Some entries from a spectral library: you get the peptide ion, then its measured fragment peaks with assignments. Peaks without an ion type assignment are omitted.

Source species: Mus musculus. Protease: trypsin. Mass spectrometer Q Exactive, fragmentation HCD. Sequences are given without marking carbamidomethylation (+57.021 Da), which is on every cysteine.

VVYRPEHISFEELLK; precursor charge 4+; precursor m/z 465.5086
129.103 [0.409][y1-H2O]  130.087 [0.430][y1-NH3]  136.076 [0.126][immonium Y]  147.113 [0.562][y1]  171.150 [0.713][a2]  187.145 [0.436][y3++]  199.145 [0.175][b2]  201.124 [0.054][internal-IS]
207.113 [0.164][internal-SF-CO]  235.108 [0.120][internal-SF]  259.093 [0.126][internal-EE]  260.198 [0.433][y2]  372.177 [0.104][internal-EEL]  373.281 [0.165][y3]  406.161 [0.127][internal-FEE]  441.237 [0.219][b7++]
493.192 [0.141][internal-SFEE]  502.324 [0.214][y4]  532.290 [0.265][b9-H2O++]  541.297 [0.195][b9++]  546.267 [0.142][internal-YRPE]  554.297 [0.494][y13+++]  587.320 [0.498][y14+++]  631.369 [0.108][y5]
679.354 [0.099][b11++]  743.867 [0.099][b12++]  744.401 [0.151][b6]  778.435 [0.251][y6]  865.467 [1.000][y7]  881.461 [0.166][b7]  978.547 [0.171][y8]
Confidence: 99%

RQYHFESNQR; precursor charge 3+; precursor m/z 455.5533
110.072 [0.995][immonium H]  120.081 [1.000][immonium F]  136.076 [0.079][immonium Y]  175.119 [0.239][y1]  285.168 [0.111][b2]  293.149 [0.511][b4++]  366.683 [0.124][b5++]  417.219 [0.098][y3]
420.237 [0.240][a3]  430.217 [0.066][b3-H2O]  431.205 [0.142][b6++]  448.231 [0.431][b3]  449.550 [0.076][parent-H2O+++]  449.882 [0.100][parent-NH3+++]  504.253 [0.687][y4]  557.292 [0.223][a4]
585.290 [0.737][b4]  615.288 [0.161][y5-H2O]  633.300 [0.711][y5]  780.367 [0.501][y6]
Confidence: 99%

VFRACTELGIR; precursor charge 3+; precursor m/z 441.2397
102.056 [0.178][immonium E]  120.081 [0.283][immonium F]  158.093 [0.053][y1-NH3]  175.119 [0.272][y1]  219.150 [0.140][a2]  229.658 [0.049][y4++]  288.204 [0.044][y2]  328.199 [0.057][y3-NH3]
345.225 [0.745][y3]  359.180 [0.044][b6-H2O++]  403.245 [0.059][b3]  458.309 [0.686][y4]  474.286 [0.057][b4]  529.281 [0.042][y9-H2O++]  538.289 [0.286][y9++]  569.341 [0.083][y5-H2O]
587.352 [0.220][y5]  602.818 [0.174][y10-H2O++]  606.317 [0.043][a5]  611.823 [1.000][y10++]  634.314 [0.110][b5]  688.398 [0.088][y6]  717.352 [0.082][b6-H2O]  735.365 [0.109][b6]
836.409 [0.067][a7]  864.405 [0.229][b7]
Confidence: 99%

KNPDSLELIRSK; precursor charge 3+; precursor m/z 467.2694
102.056 [0.172][immonium E]  129.103 [1.000][y1-H2O]  130.086 [0.074][y1-NH3]  147.113 [0.132][y1]  226.119 [0.083][b2-NH3]  234.145 [0.041][y2]  243.145 [0.046][b2]  300.119 [0.046][internal-PDS]
308.712 [0.102][y5++]  364.227 [0.085][y6-H2O++]  390.246 [0.104][y3]  455.226 [0.038][b4]  461.592 [0.089][parent-NH3+++]  503.333 [0.291][y4]  524.249 [0.073][b5-H2O]  525.231 [0.082][b5-NH3]
542.255 [0.247][b5]  570.324 [0.046][y10-H2O++]  579.331 [0.385][y10++]  616.415 [0.308][y5]  636.353 [0.121][y11++]  638.317 [0.041][b6-NH3]  655.342 [0.120][b6]  727.448 [0.087][y6-H2O]
745.458 [0.311][y6]  784.393 [0.074][b7]  945.570 [0.048][y8]  1060.601 [0.037][y9]
Confidence: 99%

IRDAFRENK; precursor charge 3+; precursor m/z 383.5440
84.045 [0.107][immonium E-H2O]  84.082 [1.000][immonium K-NH3]  86.097 [0.344][immonium L/I]  102.056 [0.140][immonium E]  120.081 [0.373][immonium F]  129.103 [0.646][y1-H2O]  130.087 [0.320][y1-NH3]  147.113 [0.405][y1]
253.167 [0.099][b2-NH3]  261.156 [0.099][y2]  377.870 [0.170][parent-NH3+++]  380.219 [0.180][b6++]  385.220 [0.209][b3]  444.739 [0.211][b7++]  456.257 [0.145][b4]  493.250 [0.081][b8-NH3++]
501.760 [0.433][b8++]  509.760 [0.098][y8-NH3++]
Confidence: 99%

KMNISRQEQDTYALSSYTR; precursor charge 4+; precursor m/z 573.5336
158.093 [0.031][y1-NH3]  173.129 [0.036][internal-IS-CO]  175.119 [0.115][y1]  201.124 [0.038][internal-IS]  259.140 [0.045][y2-NH3]  276.167 [0.077][y2]  298.147 [0.032][y5-H2O++]  439.231 [0.197][y3]
494.255 [0.028][b8++]  526.263 [0.406][y4]  558.288 [0.054][b9++]  595.286 [0.069][y5-H2O]  613.295 [1.000][y5]  615.800 [0.214][b10++]  657.318 [0.204][b11-H2O++]  666.323 [0.405][b11++]
708.369 [0.060][y6-H2O]  726.379 [0.317][y6]  738.850 [0.128][b12-H2O++]  747.855 [0.340][b12++]  774.367 [0.084][b13-H2O++]  774.864 [0.103][b13-NH3++]  779.406 [0.050][y7-H2O]  783.374 [0.454][b13++]
797.416 [0.146][y7]  839.917 [0.039][b14++]  960.473 [0.045][y8]  987.500 [0.029][b8]
Confidence: 99%